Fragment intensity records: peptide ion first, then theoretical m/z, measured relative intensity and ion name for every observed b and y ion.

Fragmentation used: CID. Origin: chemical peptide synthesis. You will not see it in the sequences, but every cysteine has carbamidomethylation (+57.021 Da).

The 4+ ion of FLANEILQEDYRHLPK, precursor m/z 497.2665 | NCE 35
[
147.113 / 1 (y1)
179.128 / 1 (y3++)
217.475 / 1 (y5+++)
244.166 / 3 (y2)
261.160 / 6 (b2)
271.829 / 1 (y6+++)
310.171 / 1 (y7+++)
332.197 / 2 (b3)
353.186 / 1 (y8+++)
357.250 / 1 (y3)
395.872 / 4 (y9+++)
407.240 / 9 (y6++)
433.567 / 12 (y10+++)
446.240 / 2 (b4)
464.754 / 4 (y7++)
471.261 / 8 (y11+++)
514.275 / 1 (y12+++)
529.275 / 7 (y8++)
543.939 / 1 (b13+++)
552.290 / 5 (y13+++)
575.282 / 24 (b5)
575.969 / 50 (y14+++)
581.634 / 4 (b14+++)
593.304 / 40 (y9++)
613.984 / 8 (b15+++)
649.846 / 100 (y10++)
650.410 / 100 (y5)
688.366 / 12 (b6)
706.388 / 8 (y11++)
770.910 / 6 (y12++)
801.451 / 1 (b7)
813.473 / 1 (y6)
815.405 / 1 (b13++)
827.931 / 1 (y13++)
863.450 / 1 (y14++)
871.947 / 1 (b14++)
920.473 / 1 (b15++)
928.500 / 1 (y7)
929.509 / 1 (b8)
1058.552 / 1 (b9)
1298.685 / 1 (y10)
]

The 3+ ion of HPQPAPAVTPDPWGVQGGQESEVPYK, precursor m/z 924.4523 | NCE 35
[
266.137 / 1 (b5++)
310.176 / 1 (y2)
350.182 / 1 (b7++)
363.178 / 1 (b3)
407.229 / 19 (y3)
426.211 / 1 (y7++)
450.240 / 1 (b9++)
460.230 / 1 (b4)
490.240 / 1 (y8++)
498.767 / 1 (b10++)
506.297 / 3 (y4)
531.267 / 1 (b5)
547.262 / 1 (y10++)
604.807 / 1 (b12++)
611.291 / 2 (y11++)
628.320 / 1 (b6)
635.340 / 1 (y5)
660.825 / 1 (y12++)
689.336 / 1 (y13++)
697.846 / 2 (b13++)
699.357 / 1 (b7)
722.372 / 3 (y6)
726.357 / 2 (b14++)
775.891 / 10 (b15++)
782.376 / 1 (y14++)
798.426 / 5 (b8)
830.902 / 10 (y15++)
839.920 / 7 (b16++)
851.415 / 2 (y7)
868.431 / 4 (b17++)
888.415 / 1 (y16++)
896.942 / 1 (b18++)
899.473 / 7 (b9)
936.942 / 3 (y17++)
960.971 / 2 (b19++)
979.473 / 1 (y8)
987.466 / 6 (y18++)
1025.493 / 3 (b20++)
1036.495 / 2 (y9)
1069.009 / 2 (b21++)
1093.516 / 7 (y10)
1111.553 / 4 (b11)
1121.045 / 1 (y21++)
1133.530 / 12 (b22++)
1156.563 / 1 (y22++)
1183.064 / 100 (b23++)
1208.606 / 1 (b12)
1221.575 / 6 (y11)
1231.590 / 1 (b24++)
1269.119 / 1 (y24++)
1313.122 / 5 (b25++)
1317.645 / 1 (y25++)
1320.643 / 1 (y12)
1377.664 / 2 (y13)
1394.685 / 1 (b13)
1451.707 / 1 (b14)
1550.775 / 1 (b15)
1563.744 / 1 (y14)
1660.797 / 1 (y15)
1678.834 / 1 (b16)
1735.855 / 1 (b17)
1775.823 / 1 (y16)
1872.876 / 1 (y17)
]

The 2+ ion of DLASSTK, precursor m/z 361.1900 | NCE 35
[
147.113 / 1 (y1)
229.118 / 41 (b2)
247.134 / 1 (y5++)
248.160 / 1 (y2)
300.155 / 9 (b3)
335.193 / 3 (y3)
387.187 / 1 (b4)
422.225 / 19 (y4)
474.219 / 1 (b5)
493.262 / 100 (y5)
575.267 / 1 (b6)
606.346 / 1 (y6)
]

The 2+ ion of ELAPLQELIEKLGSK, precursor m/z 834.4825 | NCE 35
[
234.145 / 1 (y2)
243.134 / 1 (b2)
291.166 / 2 (y3)
314.171 / 1 (b3)
404.250 / 4 (y4)
411.224 / 1 (b4)
444.282 / 1 (y8++)
524.308 / 1 (b5)
532.345 / 6 (y5)
572.832 / 2 (y10++)
629.374 / 2 (y11++)
652.366 / 1 (b6)
661.388 / 8 (y6)
677.901 / 100 (y12++)
689.403 / 1 (b12++)
713.419 / 36 (y13++)
761.430 / 1 (b14++)
769.961 / 3 (y14++)
774.472 / 8 (y7)
781.409 / 2 (b7)
887.556 / 8 (y8)
894.493 / 2 (b8)
1007.577 / 2 (b9)
1016.599 / 11 (y9)
1136.620 / 2 (b10)
1144.657 / 7 (y10)
1257.741 / 2 (y11)
1264.715 / 1 (b11)
1354.794 / 13 (y12)
1377.799 / 2 (b12)
1425.831 / 2 (y13)
1434.820 / 1 (b13)
1521.852 / 1 (b14)
1538.915 / 1 (y14)
]

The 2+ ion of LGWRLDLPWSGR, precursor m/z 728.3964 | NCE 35
[
232.140 / 1 (y2)
319.172 / 2 (y3)
357.192 / 1 (b3)
358.198 / 1 (y6++)
371.206 / 3 (b6++)
472.253 / 2 (y8++)
476.274 / 1 (b8++)
505.252 / 3 (y4)
513.293 / 9 (b4)
550.304 / 2 (y9++)
569.314 / 2 (b9++)
602.305 / 27 (y5)
612.830 / 2 (b10++)
626.377 / 6 (b5)
641.341 / 2 (b11++)
643.344 / 8 (y10++)
671.854 / 5 (y11++)
715.389 / 100 (y6)
741.404 / 89 (b6)
830.416 / 10 (y7)
854.488 / 19 (b7)
943.500 / 14 (y8)
951.541 / 2 (b8)
1099.601 / 1 (y9)
1137.620 / 6 (b9)
1224.652 / 2 (b10)
1281.674 / 4 (b11)
1285.680 / 1 (y10)
]

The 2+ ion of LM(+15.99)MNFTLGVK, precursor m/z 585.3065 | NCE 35
[
246.181 / 1 (y2)
261.127 / 19 (b2)
303.203 / 6 (y3)
332.705 / 1 (y6++)
389.727 / 1 (y7++)
392.167 / 4 (b3)
416.287 / 5 (y4)
455.247 / 1 (y8++)
506.210 / 3 (b4)
517.334 / 8 (y5)
528.764 / 22 (y9++)
653.279 / 3 (b5)
664.403 / 9 (y6)
754.326 / 1 (b6)
778.446 / 19 (y7)
867.410 / 2 (b7)
909.486 / 100 (y8)
924.432 / 1 (b8)
1023.500 / 6 (b9)
1056.522 / 3 (y9)
]

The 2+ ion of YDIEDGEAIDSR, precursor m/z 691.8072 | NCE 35
[
262.151 / 42 (y2)
279.098 / 19 (b2)
374.185 / 1 (y7++)
377.178 / 52 (y3)
392.182 / 16 (b3)
490.262 / 30 (y4)
496.220 / 1 (y9++)
521.224 / 23 (b4)
552.762 / 40 (y10++)
561.299 / 66 (y5)
610.276 / 1 (y11++)
636.251 / 33 (b5)
690.342 / 1 (y6)
693.273 / 1 (b6)
747.363 / 70 (y7)
822.315 / 25 (b7)
862.390 / 100 (y8)
893.352 / 21 (b8)
991.433 / 82 (y9)
1006.436 / 36 (b9)
1104.517 / 32 (y10)
1121.463 / 20 (b10)
1208.495 / 2 (b11)
1219.544 / 4 (y11)
]

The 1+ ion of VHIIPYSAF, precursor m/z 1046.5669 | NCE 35
[
324.155 / 1 (y3)
350.219 / 41 (b3)
463.303 / 38 (b4)
487.219 / 1 (y4)
560.355 / 1 (b5)
584.271 / 100 (y5)
697.356 / 31 (y6)
723.419 / 13 (b6)
810.440 / 18 (y7)
810.451 / 18 (b7)
881.488 / 68 (b8)
947.499 / 3 (y8)
]

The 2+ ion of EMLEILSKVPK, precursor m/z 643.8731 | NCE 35
[
244.166 / 69 (y2)
261.090 / 11 (b2)
343.234 / 24 (y3)
374.174 / 8 (b3)
457.289 / 8 (y8++)
471.329 / 11 (y4)
503.217 / 17 (b4)
513.832 / 43 (y9++)
558.361 / 51 (y5)
579.352 / 23 (y10++)
616.301 / 19 (b5)
671.445 / 67 (y6)
729.385 / 15 (b6)
784.529 / 57 (y7)
816.417 / 10 (b7)
913.572 / 44 (y8)
944.512 / 24 (b8)
1026.656 / 43 (y9)
1043.581 / 100 (b9)
1140.633 / 2 (b10)
1157.696 / 1 (y10)
]

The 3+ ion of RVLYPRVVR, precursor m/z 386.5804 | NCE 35
[
175.119 / 37 (y1)
185.134 / 3 (b3++)
187.132 / 1 (y3++)
256.177 / 13 (b2)
265.182 / 1 (y4++)
266.666 / 1 (b4++)
274.187 / 14 (y2)
313.708 / 16 (y5++)
315.192 / 1 (b5++)
369.261 / 100 (b3)
373.256 / 49 (y3)
393.243 / 37 (b6++)
395.240 / 6 (y6++)
442.777 / 27 (b7++)
451.782 / 53 (y7++)
492.311 / 58 (b8++)
501.316 / 74 (y8++)
529.357 / 1 (y4)
532.324 / 51 (b4)
626.410 / 3 (y5)
629.377 / 2 (b5)
789.473 / 1 (y6)
884.547 / 1 (b7)
902.557 / 1 (y7)
]

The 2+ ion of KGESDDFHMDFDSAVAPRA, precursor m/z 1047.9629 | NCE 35
[
315.166 / 1 (b3)
343.209 / 10 (y3)
402.198 / 2 (b4)
414.246 / 20 (y4)
467.243 / 1 (y9++)
513.314 / 7 (y5)
517.225 / 12 (b5)
524.214 / 1 (b9++)
581.727 / 1 (b10++)
584.352 / 8 (y6)
590.277 / 1 (y11++)
632.252 / 30 (b6)
655.261 / 1 (b11++)
671.383 / 100 (y7)
732.340 / 6 (y13++)
756.291 / 3 (b13++)
779.321 / 13 (b7)
786.410 / 17 (y8)
841.344 / 4 (b15++)
847.367 / 4 (y15++)
876.862 / 3 (b16++)
890.883 / 9 (y16++)
916.380 / 31 (b8)
925.388 / 3 (b17++)
933.479 / 82 (y9)
955.405 / 11 (y17++)
983.915 / 51 (y18++)
1003.439 / 29 (b18++)
1048.506 / 2 (y10)
]